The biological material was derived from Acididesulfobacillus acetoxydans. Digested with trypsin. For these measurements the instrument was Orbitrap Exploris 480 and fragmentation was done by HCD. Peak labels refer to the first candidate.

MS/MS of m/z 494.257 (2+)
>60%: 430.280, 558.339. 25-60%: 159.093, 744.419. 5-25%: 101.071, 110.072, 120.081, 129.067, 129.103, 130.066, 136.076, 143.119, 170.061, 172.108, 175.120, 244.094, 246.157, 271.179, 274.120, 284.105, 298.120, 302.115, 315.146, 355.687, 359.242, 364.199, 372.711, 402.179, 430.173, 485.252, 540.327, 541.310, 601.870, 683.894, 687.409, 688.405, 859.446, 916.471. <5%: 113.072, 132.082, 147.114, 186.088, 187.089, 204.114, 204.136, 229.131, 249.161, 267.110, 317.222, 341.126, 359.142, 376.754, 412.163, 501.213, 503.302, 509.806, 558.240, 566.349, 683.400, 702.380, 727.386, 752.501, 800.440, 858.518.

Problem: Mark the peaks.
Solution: 101.071: a2, 129.067: b2, 159.093: imm. W, 175.120: y1, 229.131: y2-NH3, 244.094: b3, 246.157: y2, 274.120: int(DW-CO), 302.115: int(DW), 315.146: int(WQ), 359.242: y3, 364.199: y6-NH3²⁺, 372.711: y6²⁺, 402.179: a4, 412.163: b4-H2O, 430.173: b4, 430.280: y4, 485.252: precursor-H2O²⁺, 501.213: int(DWQA), 541.310: y5-NH3, 558.339: y5, 727.386: y6-NH3, 744.419: y6, 859.446: y7, 916.471: y8

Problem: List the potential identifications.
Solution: AGDWQALAR (prob. 99%)

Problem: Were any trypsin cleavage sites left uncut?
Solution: The peptide contains none.

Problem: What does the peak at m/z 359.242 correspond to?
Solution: m/z 359.242 represents y3, namely the last 3 residues (LAR), charge 1+.